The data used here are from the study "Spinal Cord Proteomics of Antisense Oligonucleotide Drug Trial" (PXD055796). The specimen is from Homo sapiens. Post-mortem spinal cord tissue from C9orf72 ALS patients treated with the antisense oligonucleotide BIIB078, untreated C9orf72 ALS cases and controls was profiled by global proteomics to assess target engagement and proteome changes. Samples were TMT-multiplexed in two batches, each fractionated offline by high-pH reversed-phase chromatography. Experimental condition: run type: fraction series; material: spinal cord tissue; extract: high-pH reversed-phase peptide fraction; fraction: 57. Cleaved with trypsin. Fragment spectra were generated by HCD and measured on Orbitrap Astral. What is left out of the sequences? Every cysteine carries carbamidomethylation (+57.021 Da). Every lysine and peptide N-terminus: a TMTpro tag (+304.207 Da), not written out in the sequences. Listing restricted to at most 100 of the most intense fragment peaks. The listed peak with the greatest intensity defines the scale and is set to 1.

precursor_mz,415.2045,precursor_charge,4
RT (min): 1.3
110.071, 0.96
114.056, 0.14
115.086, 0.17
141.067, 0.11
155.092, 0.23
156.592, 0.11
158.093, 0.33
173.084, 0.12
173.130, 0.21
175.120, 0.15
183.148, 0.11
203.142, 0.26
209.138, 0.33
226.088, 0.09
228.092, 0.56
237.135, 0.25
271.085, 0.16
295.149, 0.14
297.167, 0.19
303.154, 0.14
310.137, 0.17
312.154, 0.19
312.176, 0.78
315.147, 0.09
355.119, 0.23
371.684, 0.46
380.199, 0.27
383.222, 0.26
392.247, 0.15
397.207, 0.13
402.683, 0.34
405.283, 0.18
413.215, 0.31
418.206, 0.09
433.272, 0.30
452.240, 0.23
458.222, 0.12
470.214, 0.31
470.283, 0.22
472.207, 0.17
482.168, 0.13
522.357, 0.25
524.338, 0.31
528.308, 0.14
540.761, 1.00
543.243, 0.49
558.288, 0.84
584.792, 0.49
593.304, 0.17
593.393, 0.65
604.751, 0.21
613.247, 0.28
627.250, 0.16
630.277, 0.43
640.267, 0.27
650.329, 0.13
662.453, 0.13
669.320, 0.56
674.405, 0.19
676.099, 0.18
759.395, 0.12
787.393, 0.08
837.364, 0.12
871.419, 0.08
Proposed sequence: QCGHQISACHR
Chance of being right: 99%
Explained intensity: 42%
Bond coverage: 10 of 10
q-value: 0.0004
Protein match: Plasma kallikrein (KLKB1, P03952)
Protein's organism: Homo sapiens
Order taken from the database: none
Labelled peaks: imm(H) (110.071) | y2^2+ (156.592) | y1-17 (158.093) | y1 (175.120) | y3-17^2+ (228.092) | y2-17 (295.149) | y2 (312.176) | internal CGH (355.119) | a1 (405.283) | b1 (433.272) | b5^2+ (458.222) | y3 (472.207) | y4 (543.243) | b7^2+ (558.288) | b8-18^2+ (584.792) | b2 (593.304) | y10-17^2+ (604.751) | y5-17 (613.247) | y5 (630.277) | b3 (650.329) | b4 (787.393) | y7 (871.419)